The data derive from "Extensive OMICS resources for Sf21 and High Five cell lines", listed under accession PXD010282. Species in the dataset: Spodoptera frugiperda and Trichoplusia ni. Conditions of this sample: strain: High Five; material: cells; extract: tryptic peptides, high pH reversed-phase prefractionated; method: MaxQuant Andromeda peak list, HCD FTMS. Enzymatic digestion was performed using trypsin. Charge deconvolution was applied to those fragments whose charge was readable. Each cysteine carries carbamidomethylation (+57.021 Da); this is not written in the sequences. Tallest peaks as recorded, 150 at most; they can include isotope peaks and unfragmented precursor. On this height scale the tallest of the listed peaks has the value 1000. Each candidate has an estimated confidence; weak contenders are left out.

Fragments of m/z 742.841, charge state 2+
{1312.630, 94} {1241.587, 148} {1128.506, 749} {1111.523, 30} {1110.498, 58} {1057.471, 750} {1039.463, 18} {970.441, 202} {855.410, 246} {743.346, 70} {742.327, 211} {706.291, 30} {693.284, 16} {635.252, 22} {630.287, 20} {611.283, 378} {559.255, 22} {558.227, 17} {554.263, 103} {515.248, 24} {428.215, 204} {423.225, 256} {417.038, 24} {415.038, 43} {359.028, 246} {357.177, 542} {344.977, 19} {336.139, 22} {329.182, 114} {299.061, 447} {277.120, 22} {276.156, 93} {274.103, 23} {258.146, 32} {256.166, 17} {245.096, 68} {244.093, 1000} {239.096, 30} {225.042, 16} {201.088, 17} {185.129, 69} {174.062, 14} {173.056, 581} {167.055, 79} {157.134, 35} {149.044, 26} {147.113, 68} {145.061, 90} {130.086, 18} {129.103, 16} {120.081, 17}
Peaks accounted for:
| m/z | ion |
|---|---|
| 120.08 | imm F |
| 129.10 | y1-H2O |
| 130.09 | y1-NH3 |
| 145.06 | a1 |
| 147.11 | y1 |
| 157.13 | int. AL-CO |
| 173.06 | b1 |
| 174.06 | b1 isotope |
| 185.13 | int. AL |
| 244.09 | b2 |
| 245.10 | b2 isotope |
| 256.17 | int. ALA |
| 258.15 | y2-H2O |
| 274.10 | int. ASD |
| 276.16 | y2 |
| 277.12 | int. FE |
| 329.18 | a3 |
| 336.14 | int. GMF |
| 357.18 | b3 |
| 423.23 | y3 |
| 428.22 | b4 |
| 515.25 | b5 |
| 554.26 | y4 |
| 611.28 | y5 |
| 855.41 | y7 |
| 970.44 | y8 |
| 1039.46 | y9-H2O |
| 1057.47 | y9 |
| 1110.50 | y10-H2O |
| 1128.51 | y10 |
| 1241.59 | y11 |
| 1312.63 | y12 |
Call: (carb)-EALASDLMGMFEK (probable, 90%)
Modified residues: carbamylation on the N-terminus | Molecular formula: C63H101N15O22S2 | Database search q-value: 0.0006 | Measured neutral mass: 1483.667 Da